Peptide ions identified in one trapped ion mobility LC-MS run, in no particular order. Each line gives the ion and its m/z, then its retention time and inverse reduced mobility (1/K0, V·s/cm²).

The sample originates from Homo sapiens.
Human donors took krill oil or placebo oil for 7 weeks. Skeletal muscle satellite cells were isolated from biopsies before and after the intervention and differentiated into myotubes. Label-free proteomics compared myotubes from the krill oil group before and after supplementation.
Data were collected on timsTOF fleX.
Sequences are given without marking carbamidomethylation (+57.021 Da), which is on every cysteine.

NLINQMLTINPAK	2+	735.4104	41.6	0.918
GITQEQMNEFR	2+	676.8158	19.6	0.875
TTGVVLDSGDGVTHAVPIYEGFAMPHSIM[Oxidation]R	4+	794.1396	39.5	0.965
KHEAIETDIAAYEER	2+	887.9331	18.1	0.987
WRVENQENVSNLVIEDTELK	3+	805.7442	34.0	0.868
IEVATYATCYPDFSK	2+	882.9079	31.6	0.982
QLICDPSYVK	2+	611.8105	21.2	0.854
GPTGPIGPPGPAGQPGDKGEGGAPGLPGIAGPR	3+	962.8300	30.2	0.924
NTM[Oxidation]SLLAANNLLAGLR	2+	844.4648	44.9	0.976
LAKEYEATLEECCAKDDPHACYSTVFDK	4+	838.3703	25.2	0.925
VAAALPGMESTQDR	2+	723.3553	21.7	0.896
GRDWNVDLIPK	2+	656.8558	27.5	0.884
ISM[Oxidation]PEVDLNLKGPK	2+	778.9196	24.6	0.959
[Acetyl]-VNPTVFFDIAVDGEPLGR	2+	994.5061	65.1	1.120
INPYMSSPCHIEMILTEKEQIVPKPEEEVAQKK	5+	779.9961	34.7	0.900
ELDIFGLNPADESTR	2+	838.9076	42.7	0.955